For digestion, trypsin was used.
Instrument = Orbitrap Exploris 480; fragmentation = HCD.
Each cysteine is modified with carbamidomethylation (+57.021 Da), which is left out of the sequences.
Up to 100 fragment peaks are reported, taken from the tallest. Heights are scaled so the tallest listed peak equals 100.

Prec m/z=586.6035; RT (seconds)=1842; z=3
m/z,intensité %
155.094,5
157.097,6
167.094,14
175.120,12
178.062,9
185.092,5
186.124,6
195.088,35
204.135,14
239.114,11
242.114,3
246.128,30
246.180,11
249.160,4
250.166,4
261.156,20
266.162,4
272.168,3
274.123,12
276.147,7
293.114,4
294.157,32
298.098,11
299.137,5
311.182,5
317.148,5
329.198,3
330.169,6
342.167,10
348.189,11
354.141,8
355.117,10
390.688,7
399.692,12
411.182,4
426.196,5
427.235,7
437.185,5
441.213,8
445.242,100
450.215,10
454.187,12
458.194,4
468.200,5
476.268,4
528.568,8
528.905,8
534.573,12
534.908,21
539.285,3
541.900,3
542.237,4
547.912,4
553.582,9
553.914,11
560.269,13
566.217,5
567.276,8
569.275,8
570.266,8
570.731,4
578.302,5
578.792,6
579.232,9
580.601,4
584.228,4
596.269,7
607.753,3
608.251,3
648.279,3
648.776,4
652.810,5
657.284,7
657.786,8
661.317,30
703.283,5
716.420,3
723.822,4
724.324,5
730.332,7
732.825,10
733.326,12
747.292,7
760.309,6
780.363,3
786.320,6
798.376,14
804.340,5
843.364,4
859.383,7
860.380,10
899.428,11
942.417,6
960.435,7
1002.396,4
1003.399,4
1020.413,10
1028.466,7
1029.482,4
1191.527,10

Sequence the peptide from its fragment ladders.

For the precursor at m/z 586.6035 in charge state 3+, the neutral mass is 1756.789 Da.

Stepping through the y ions from the C-terminus, beginning from water plus a proton (19.018):
y2 204.135: +185.117 = a gap consistent with G + K
y3 261.156: +57.021 = G
y4 348.189: +87.033 = S
y5 445.242: +97.053 = P
y6 560.269: +115.027 = D
y7 661.317: +101.048 = T
y8 798.376: +137.059 = H
y9 899.428: +101.052 = T
y10 1028.466: +129.038 = E
y11 1191.527: +163.061 = Y
From the last y ion up to MH+: 566.27 = an unread stretch

b-ion series, N-terminus onward, starting at 1.007 (a proton):
b ion 157.097: +156.090 = a gap consistent with R, or G + V
b ion 294.157: +137.060 = H
b ion 454.187: +160.030 = C(+57.02)
b ion 567.276: +113.089 = L/I
b ion 730.332: +163.056 = Y
b ion 859.383: +129.051 = E
b ion 960.435: +101.052 = T

Combined: (156.090 Da)HCLYETHTDPSG(185.117 Da). These steps give only the mass of each gap. Mass does not tell L from I, so L stands for either.

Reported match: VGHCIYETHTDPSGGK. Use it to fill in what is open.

Gap 156.090 -> VG (156.090)
Gap 185.117 -> GK (185.116)
The peptide's calculated mass is 1756.784 Da.

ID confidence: firm
Fragment annotation: y2 +GK (204.135), y3 +G (261.156), y4 +S (348.189), y5 +P (445.242), y6 +D (560.269), y7 +T (661.317), y8 +H (798.376), y8(2+) (399.692), y9 +T (899.428), y9(2+) (450.215), y10 +E (1028.466), y11 +Y (1191.527), y11(2+) (596.269), y12(2+) +I (652.810), y13(2+) +C (732.825), y14(3+) +H (534.573), y15(3+) +G (553.582), b2 +VG (157.097), b3 +H (294.157), b4 +C (454.187), b5 +I (567.276), b6 +Y (730.332), b7 +E (859.383), b8 +T (960.435), b11(2+) +HTD (657.284), y2-H2O (186.124), y5-H2O (427.235), y8-H2O (780.363), y8-H2O(2+) (390.688), y9-H2O(2+) (441.213), y13-H2O(2+) (723.822), b3-H2O (276.147), b8-H2O (942.417), b11-H2O(2+) (648.279), a3 (266.162), a4 (426.196), precursor-H2O(3+) (580.601), internal-GH-CO (167.094), internal-PS (185.092), internal-GH (195.088), internal-TH (239.114), internal-PSG (242.114), internal-CI-CO (246.128), internal-CI (274.123), internal-YE (293.114), internal-HC (298.098), internal-PSGG (299.137), internal-HTD (354.141), internal-GHC (355.117), internal-HCI (411.182), internal-CIY (437.185), internal-GHCI (468.200), y14(3+) isotope (534.908), y15(3+) isotope (553.914), b11-H2O(2+) isotope (648.776), b11(2+) isotope (657.786), y13-H2O(2+) isotope (724.324), y13(2+) isotope (733.326)